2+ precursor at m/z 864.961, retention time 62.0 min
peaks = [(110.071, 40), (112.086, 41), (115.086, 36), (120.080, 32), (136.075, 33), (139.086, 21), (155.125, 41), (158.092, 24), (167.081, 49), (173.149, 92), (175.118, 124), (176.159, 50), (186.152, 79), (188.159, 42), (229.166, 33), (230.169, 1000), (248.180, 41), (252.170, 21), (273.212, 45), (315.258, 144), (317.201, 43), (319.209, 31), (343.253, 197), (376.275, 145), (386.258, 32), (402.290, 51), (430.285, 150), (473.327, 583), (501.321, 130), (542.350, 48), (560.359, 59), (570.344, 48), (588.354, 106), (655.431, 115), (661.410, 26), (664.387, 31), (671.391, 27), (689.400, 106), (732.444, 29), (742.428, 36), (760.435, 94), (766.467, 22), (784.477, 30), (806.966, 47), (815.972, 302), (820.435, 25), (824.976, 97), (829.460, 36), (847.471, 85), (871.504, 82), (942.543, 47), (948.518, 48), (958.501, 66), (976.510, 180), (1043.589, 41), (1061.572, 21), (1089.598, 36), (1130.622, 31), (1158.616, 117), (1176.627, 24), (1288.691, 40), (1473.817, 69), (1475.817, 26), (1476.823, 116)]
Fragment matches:
- 376.275: y(1) +K(+229.16)
- 473.327: y(2) +P
- 343.253: b(1) +(+229.16)-L
- 430.285: b(2) +S
- 501.321: b(3) +A
- 588.354: b(4) +S
- 689.400: b(5) +T
- 760.435: b(6) +A
- 847.471: b(7) +S
- 976.510: b(8) +E
- 1089.598: b(9) +L
- 542.350: y(3)-H3PO4
- 655.431: y(4)-H3PO4
- 784.477: y(5)-H3PO4
- 871.504: y(6)-H3PO4
- 942.543: y(7)-H3PO4
- 1043.589: y(8)-H3PO4
- 1130.622: y(9)-H3PO4
- 1288.691: y(11)-H3PO4
- 570.344: b(4)-H2O
- 671.391: b(5)-H2O
- 742.428: b(6)-H2O
- 829.460: b(7)-H2O
- 958.501: b(8)-H2O
- 1158.616: b(10)-H3PO4
- 315.258: a(1)
- 402.290: a(2)
- 560.359: a(4)
- 661.410: a(5)
- 732.444: a(6)
- 948.518: a(8)
- 815.972: prec-H3PO4^2+
- 230.169: intact tag
First choice: (+229.16)-LSASTASELS(+79.97)PK(+229.16) (0.99)
PTMs: a TMT 6/10/11-plex tag on the N-terminus, phosphorylation on S10 and a TMT 6/10/11-plex tag on K12 | Backbone bonds with an ion: 11 of 11 | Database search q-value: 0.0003 | Species: Homo sapiens | Precursor neutral mass: 1727.907 Da | Residues whose order the peaks leave open: none

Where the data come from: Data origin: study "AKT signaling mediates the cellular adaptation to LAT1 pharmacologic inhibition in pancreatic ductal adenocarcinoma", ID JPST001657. The sample under study is from Homo sapiens. Digestion protease: trypsin. The instrument used was Q Exactive.